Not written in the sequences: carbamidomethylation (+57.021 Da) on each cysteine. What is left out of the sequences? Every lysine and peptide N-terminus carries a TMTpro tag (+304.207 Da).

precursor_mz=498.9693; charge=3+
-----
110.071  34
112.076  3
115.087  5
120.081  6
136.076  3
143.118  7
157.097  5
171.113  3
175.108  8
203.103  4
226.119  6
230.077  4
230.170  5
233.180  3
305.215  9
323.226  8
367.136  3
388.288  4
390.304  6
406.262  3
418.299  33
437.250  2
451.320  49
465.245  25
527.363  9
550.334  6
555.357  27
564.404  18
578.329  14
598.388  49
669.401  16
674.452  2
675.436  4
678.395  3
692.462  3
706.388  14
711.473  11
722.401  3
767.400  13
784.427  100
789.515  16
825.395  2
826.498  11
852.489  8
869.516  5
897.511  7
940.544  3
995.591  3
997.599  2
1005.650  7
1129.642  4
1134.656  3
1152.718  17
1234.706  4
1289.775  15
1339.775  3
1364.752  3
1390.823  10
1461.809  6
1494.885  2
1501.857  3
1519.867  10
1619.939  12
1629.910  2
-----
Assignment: LHNDLFK - 99%
Chemical formula: C57[13C]14H113N13[15N]4O17; Error: +0.6 ppm; Explained intensity: 58%; Cleavages seen: 6 of 6; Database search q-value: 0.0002; Source protein: Zinc finger FYVE domain-containing protein 1 (Zfyve1, D4A3T4); Taxon: Rattus norvegicus
Explained peaks: 110.071 immonium H, 120.081 immonium F, 230.077 int ND, 305.215 cleaved tag, 367.136 int HND, 390.304 a1+, 418.299 b1+, 451.320 y1+, 527.363 a2+, 555.357 b2+, 598.388 y2+, 669.401 b3+, 711.473 y3+, 767.400 b4-NH3+, 784.427 b4+, 826.498 y4+, 869.516 a5+, 897.511 b5+, 940.544 y5+, 1494.885 parent+

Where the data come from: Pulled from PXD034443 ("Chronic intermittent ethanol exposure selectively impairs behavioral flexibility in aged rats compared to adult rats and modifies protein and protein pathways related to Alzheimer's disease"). The material is from Rattus norvegicus. Conditions of this sample: material: hippocampus; time: young adult (8 weeks old at start); tmt mix: ethanol gavage and water gavage rats; fraction: 11. Proteolytic enzyme: trypsin. Which instrument? Q Exactive HF.